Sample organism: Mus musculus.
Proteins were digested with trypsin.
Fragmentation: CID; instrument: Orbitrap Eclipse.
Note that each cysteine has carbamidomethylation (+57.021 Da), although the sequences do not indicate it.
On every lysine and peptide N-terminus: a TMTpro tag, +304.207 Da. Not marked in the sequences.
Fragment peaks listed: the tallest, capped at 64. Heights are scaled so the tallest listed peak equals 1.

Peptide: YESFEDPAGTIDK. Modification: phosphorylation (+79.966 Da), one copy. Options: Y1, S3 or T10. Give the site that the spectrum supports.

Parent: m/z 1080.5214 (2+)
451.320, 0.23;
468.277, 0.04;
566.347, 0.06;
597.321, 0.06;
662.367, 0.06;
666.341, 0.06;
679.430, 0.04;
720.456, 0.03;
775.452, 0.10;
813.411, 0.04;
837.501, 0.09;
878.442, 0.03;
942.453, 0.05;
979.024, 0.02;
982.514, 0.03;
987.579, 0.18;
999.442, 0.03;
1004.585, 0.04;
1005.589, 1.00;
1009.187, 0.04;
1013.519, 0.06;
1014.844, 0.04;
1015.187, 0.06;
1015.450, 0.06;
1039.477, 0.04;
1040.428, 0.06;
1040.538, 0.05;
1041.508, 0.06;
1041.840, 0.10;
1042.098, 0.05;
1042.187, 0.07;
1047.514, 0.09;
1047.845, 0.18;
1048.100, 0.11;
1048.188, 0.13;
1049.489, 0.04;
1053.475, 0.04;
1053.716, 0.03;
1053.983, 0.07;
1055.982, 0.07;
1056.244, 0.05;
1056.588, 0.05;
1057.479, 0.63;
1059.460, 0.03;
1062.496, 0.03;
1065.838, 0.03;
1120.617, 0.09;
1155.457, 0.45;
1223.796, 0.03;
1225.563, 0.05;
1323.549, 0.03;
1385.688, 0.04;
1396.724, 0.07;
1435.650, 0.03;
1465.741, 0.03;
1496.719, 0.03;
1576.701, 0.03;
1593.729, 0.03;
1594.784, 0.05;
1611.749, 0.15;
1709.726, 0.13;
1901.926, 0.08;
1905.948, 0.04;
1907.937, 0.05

Putting the modification on S3 matches b1 at 468.277 and b2 at 597.321; putting it on Y1 does not. Modification at S3 explains y5 at 837.501, y7 at 1005.589 and b6 at 1155.457; modification at T10 does not. Assigned site S3: YES(ph)FEDPAGTIDK.

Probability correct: 0.99
Fragment ions:
451.32  y1
566.35  y2
679.43  y3
837.50  y5
1005.59  y7
1120.62  y8
1396.72  y10
468.28  b1
597.32  b2
1040.43  b5
1155.46  b6
1323.55  b8
1709.73  b12
987.58  y7-H2O
1465.74  y11-H3PO4
1594.78  y12-H3PO4
666.34  b3-H3PO4
813.41  b4-H3PO4
942.45  b5-H3PO4
1057.48  b6-H3PO4
1225.56  b8-H3PO4
1496.72  b11-H3PO4
1576.70  b11-H2O
1611.75  b12-H3PO4